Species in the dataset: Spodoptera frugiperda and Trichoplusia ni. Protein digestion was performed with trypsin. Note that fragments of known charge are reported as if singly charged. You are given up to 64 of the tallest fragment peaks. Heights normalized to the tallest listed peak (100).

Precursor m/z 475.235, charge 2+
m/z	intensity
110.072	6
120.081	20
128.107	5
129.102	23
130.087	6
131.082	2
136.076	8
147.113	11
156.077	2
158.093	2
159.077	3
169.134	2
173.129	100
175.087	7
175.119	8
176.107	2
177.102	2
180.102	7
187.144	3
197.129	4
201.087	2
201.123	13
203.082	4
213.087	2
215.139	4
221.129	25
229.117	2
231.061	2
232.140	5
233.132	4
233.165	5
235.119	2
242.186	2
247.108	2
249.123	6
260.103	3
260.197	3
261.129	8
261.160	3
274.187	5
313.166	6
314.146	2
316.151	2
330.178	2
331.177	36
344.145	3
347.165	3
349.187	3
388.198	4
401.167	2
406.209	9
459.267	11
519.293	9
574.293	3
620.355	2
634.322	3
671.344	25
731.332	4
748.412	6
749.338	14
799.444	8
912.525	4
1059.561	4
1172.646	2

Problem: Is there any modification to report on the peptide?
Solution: Yes, the peptide bears oxidation on W7.

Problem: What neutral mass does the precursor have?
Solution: 948.455 Da; that is (m/z − 1.00728) times 2.

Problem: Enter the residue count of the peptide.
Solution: 8 residues long.

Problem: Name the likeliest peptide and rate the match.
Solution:
1. SIDDIGW(+15.99)K | 90%

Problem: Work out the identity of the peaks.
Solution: 129.102 [y1-H2O+]; 130.087 [y1-NH3+]; 147.113 [y1+]; 173.129 [a2+]; 201.123 [b2+]; 316.151 [b3+]; 331.177 [y2-H2O+]; 344.145 [internal IDD]; 349.187 [y2+]; 388.198 [y3-H2O+]; 401.167 [internal DDIG]; 406.209 [y3+]; 519.293 [y4+]; 634.322 [y5+]; 731.332 [y6-H2O+]

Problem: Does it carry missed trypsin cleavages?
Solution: None.

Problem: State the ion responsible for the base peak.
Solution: m/z 173.129: a2+, the first 2 residues (SI), charge 1+, minus CO.

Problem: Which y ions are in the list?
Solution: y1, y2, y3, y4 and y5.